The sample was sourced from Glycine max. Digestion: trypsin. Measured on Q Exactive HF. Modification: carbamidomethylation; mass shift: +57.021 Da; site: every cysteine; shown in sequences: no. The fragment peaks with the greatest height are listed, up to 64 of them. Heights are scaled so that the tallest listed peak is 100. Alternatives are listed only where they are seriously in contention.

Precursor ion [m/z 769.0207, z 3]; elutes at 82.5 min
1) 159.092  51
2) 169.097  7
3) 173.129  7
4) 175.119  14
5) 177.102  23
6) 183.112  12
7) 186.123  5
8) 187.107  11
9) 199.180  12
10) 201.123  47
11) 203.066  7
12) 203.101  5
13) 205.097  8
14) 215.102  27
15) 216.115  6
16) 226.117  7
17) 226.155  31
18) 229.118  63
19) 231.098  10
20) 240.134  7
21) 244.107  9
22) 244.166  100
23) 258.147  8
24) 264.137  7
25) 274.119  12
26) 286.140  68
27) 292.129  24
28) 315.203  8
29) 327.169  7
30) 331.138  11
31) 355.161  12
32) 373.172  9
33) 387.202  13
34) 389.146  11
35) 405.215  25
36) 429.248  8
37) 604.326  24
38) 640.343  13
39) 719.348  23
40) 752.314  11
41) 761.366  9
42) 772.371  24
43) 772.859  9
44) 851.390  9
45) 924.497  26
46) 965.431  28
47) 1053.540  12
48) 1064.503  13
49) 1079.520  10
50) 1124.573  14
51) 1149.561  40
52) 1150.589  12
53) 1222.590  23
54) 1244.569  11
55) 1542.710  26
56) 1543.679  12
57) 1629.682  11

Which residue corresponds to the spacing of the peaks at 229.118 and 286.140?
It works out to 57.022, which fits glycine (G) (residue mass 57.021).

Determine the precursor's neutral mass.
(m/z − 1.00728) × 3 = 2304.040 Da.

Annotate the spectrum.
244.166 y2 +PK; 315.203 y3 +A; 429.248 y4 +N; 640.343 y6 +PN; 924.497 y8 +QR; 1053.540 y9 +E; 1124.573 y10 +A; 1542.710 y14; 229.118 b2 +LD; 286.140 b3 +G; 226.155 y2-H2O; 1222.590 y11-NH3; 719.348 y13-H2O 2+; 201.123 a2; 258.147 a3; 169.097 int AP; 177.102 int GF-CO; 203.066 int SD; 205.097 int GF; 216.115 int GW-CO; 244.107 int GW; 274.119 int WS; 292.129 int GFS; 331.138 int SGW; 389.146 int WSD; 159.092 imm(W)

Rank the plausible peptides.
1. LDGFSGWSDTDAEQRPNNAPK - confident

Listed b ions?
b2 and b3.

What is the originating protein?
SLH domain-containing protein (LOC100780360, A0A0R0FS66), residues 55 to 75.

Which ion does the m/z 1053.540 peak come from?
Assignment for m/z 1053.540: y9, i.e. the last 9 residues (EQRPNNAPK), charge 1+.